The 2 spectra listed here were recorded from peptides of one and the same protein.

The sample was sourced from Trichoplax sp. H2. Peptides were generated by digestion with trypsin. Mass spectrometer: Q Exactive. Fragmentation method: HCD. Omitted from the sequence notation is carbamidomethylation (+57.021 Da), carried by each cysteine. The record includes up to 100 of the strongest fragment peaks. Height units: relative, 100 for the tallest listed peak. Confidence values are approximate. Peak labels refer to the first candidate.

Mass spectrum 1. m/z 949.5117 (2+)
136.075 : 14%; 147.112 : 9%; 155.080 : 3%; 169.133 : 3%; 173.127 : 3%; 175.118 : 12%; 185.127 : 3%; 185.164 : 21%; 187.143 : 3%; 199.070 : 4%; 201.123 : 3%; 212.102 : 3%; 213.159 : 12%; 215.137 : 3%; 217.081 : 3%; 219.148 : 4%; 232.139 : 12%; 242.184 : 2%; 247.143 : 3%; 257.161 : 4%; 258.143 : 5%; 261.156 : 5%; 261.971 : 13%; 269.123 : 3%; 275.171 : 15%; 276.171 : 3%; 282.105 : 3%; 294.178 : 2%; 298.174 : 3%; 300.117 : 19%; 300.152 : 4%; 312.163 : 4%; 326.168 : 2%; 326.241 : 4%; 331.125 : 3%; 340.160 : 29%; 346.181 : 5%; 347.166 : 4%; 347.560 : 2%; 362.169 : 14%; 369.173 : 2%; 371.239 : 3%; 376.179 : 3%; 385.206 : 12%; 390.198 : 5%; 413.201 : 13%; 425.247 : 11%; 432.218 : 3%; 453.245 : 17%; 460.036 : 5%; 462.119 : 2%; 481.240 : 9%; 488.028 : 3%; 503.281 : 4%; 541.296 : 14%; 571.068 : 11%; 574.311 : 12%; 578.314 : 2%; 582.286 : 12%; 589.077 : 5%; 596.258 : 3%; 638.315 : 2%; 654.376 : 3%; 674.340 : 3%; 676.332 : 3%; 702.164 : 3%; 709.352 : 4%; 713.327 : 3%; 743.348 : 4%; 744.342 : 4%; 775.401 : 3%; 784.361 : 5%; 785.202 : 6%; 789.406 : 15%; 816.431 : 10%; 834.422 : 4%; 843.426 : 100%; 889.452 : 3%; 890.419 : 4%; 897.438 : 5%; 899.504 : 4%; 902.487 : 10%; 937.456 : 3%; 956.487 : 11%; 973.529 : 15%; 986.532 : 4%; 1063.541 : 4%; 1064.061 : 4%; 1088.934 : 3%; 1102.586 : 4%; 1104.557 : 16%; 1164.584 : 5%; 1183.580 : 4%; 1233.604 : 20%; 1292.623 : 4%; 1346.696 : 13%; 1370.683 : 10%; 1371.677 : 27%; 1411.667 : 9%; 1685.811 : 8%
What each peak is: 147.112 (y1 +K); 275.171 (y2 +Q); 390.198 (y3 +D); 503.281 (y4 +L); 574.311 (y5 +A); 789.406 (y7 +SQ); 902.487 (y8 +L); 973.529 (y9 +A); 1104.557 (y10 +M); 1233.604 (y11 +E); 1346.696 (y12 +I); 1685.811 (y17); 843.426 (y17^2); 213.159 (b2 +LV); 257.161 (y2-H2O); 258.143 (y2-NH3); 956.487 (y9-NH3); 834.422 (y17-H2O^2); 185.164 (a2); 212.102 (internal-PGG); 269.123 (internal-PGGG); 300.152 (internal-ALD); 340.160 (internal-PGGGA); 453.245 (internal-PGGGAI)
Peptide: LVPGGGAIEMALSQALDQK
Reliability: probable

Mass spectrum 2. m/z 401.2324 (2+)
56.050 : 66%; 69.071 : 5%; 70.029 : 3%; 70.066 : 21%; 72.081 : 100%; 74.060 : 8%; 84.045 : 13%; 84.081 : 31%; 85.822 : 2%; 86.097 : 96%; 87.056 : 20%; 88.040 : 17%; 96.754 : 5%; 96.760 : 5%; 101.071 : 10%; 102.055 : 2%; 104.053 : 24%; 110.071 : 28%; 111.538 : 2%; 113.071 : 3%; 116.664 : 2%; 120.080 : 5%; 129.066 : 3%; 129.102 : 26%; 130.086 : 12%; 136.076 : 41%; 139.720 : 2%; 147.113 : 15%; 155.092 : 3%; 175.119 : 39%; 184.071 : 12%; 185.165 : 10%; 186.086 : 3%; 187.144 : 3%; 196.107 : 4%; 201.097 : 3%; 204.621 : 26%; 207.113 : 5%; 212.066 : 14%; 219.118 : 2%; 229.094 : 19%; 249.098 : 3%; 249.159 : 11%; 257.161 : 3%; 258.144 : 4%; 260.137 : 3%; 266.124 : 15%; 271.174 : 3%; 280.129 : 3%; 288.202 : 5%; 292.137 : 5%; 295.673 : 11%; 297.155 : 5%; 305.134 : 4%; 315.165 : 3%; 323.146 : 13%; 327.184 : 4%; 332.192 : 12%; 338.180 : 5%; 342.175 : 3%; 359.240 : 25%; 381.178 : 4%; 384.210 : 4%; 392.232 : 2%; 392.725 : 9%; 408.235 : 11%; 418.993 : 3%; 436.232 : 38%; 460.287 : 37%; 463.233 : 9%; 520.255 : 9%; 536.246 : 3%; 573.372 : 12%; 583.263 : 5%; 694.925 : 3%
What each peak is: 175.119 (y1 +R); 288.202 (y2 +I); 359.240 (y3 +A); 460.287 (y4 +T); 573.372 (y5 +I); 229.094 (b2 +NN); 342.175 (b3 +I); 271.174 (y2-NH3); 212.066 (b2-NH3); 87.056 (a1); 201.097 (a2); 392.232 (parent-H2O^2); 74.060 (immonium T); 86.097 (immonium L/I)
Peptide: NNITAIR
Reliability: probable

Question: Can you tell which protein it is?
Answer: T-complex protein 1 subunit gamma (TRIADDRAFT_50033, B3RS97, Trichoplax adhaerens).

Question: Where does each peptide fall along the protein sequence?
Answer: NNITAIR (306-312), LVPGGGAIEMALSQALDQK (406-424).

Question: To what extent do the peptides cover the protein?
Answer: They cover 5% of the protein, 26 of its 537 residues.